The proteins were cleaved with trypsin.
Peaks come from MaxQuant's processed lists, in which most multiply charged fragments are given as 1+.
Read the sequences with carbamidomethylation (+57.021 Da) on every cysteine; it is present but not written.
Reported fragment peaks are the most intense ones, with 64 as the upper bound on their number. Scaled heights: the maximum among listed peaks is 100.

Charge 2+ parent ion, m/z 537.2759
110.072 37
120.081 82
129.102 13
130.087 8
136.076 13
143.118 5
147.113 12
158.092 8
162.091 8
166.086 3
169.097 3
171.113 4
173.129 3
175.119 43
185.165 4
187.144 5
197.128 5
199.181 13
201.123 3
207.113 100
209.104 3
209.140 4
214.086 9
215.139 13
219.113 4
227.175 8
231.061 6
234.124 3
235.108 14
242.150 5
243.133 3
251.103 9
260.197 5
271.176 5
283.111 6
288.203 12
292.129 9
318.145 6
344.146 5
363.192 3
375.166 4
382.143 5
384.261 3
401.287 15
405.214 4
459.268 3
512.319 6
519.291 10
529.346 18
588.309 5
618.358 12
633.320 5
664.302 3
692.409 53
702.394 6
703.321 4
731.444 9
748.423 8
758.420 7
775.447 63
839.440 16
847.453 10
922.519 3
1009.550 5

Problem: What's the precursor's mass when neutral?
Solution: The expression (m/z − 1.00728) × 2 evaluates to 1072.537 Da.

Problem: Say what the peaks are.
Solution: 175.119 [y1 +R], 288.203 [y2 +L], 401.287 [y3 +L], 529.346 [y4 +Q], 692.409 [y5 +Y], 839.440 [y6 +M(+15.99)], 235.108 [b2 +SF], 382.143 [b3 +M(+15.99)], 158.092 [y1-NH3], 271.176 [y2-NH3], 384.261 [y3-NH3], 512.319 [y4-NH3], 775.447 [y6-CH4SO], 922.519 [y7-CH4SO], 318.145 [b3-CH4SO], 207.113 [a2], 199.181 [int. LL-CO], 227.175 [int. LL], 242.150 [int. QL], 292.129 [int. YQ], 405.214 [int. YQL], 120.081 [F immonium], 136.076 [Y immonium]

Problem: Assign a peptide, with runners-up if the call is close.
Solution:
* SFM(+15.99)YQLLR (prob. 99%)

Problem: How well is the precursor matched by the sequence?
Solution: m/z (calc) = 537.2761; error = -0.3 ppm.

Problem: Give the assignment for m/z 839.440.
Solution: The ion y6 accounts for m/z 839.440: the last 6 residues (MYQLLR), charge 1+.

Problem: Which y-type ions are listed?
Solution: y1, y2, y3, y4, y5 and y6.